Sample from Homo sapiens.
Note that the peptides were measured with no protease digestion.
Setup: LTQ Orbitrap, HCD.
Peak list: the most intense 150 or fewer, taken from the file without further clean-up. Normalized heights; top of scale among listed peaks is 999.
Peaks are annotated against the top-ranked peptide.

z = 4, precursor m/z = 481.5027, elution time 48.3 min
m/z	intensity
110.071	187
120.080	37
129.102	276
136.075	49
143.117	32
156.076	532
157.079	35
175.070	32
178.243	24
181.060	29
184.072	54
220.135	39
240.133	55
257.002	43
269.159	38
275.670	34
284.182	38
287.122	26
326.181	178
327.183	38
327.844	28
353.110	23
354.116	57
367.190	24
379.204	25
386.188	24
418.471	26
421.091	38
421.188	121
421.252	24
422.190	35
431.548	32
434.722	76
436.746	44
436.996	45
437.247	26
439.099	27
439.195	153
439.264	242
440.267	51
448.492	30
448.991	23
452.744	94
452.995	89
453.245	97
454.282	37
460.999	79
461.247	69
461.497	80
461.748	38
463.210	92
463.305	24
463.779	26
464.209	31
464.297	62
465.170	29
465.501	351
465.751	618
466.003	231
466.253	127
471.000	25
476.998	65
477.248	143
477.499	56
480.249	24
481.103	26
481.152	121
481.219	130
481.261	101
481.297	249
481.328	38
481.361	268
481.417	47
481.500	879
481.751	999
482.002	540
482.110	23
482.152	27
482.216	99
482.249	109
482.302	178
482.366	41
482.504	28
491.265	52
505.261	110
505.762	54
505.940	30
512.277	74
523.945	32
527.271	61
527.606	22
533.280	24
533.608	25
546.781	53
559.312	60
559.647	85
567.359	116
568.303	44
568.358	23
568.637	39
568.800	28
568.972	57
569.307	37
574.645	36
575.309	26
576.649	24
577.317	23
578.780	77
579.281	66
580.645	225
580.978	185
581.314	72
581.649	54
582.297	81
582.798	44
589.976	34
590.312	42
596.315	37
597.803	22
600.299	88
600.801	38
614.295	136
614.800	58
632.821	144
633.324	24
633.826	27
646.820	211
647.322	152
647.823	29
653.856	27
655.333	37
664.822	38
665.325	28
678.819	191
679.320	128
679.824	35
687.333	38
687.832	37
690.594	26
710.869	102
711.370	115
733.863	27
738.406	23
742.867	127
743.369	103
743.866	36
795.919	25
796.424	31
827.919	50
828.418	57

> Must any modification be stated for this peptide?
Yes; oxidation on M9.

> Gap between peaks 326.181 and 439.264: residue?
Gap: 113.083 | Match: leucine or isoleucine (L/I) | Residue mass: 113.084

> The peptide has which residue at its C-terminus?
Histidine (H)

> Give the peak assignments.
  156.076 y1 +H
  269.159 y2 +I
  326.181 y3 +G
  439.264 y4 +L
  220.135 y4^2
  567.359 y5 +K
  284.182 y5^2
  452.744 y15^4
  367.190 b6^2
  505.261 b8^2 +YL
  578.780 b9^2 +M(+15.99)
  386.188 b9^3
  614.295 b10^2 +A
  678.819 b11^2 +E
  742.867 b12^2 +K
  533.280 b13^3 +L
  827.919 b14^2 +G
  589.976 b15^3 +I
  421.252 y4-H2O
  275.670 y5-NH3^2
  733.863 b12-H2O^2
  175.070 a2
  465.501 prec-CH4SO^4
  476.998 prec-H2O^4
  477.248 prec-NH3^4
  481.500 prec^4
  110.071 imm. H
  120.080 imm. F
  136.075 imm. Y
  157.079 y1 13C
  327.183 y3 13C
  440.267 y4 13C
  452.995 y15^4 13C
  453.245 y15^4 13C2
  465.751 prec-CH4SO^4 13C
  466.003 prec-CH4SO^4 13C2
  466.253 prec-CH4SO^4 13C3
  477.499 prec-NH3^4 13C
  481.751 prec^4 13C
  482.002 prec^4 13C2
  505.762 b8^2 13C
  533.608 b13^3 13C
  568.358 y5 13C
  579.281 b9^2 13C
  590.312 b15^3 13C
  614.800 b10^2 13C
  679.320 b11^2 13C
  679.824 b11^2 13C2
  743.369 b12^2 13C
  743.866 b12^2 13C2
  828.418 b14^2 13C

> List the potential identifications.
{"DSARFRYLM(+15.99)AEKLGIH": "99%"}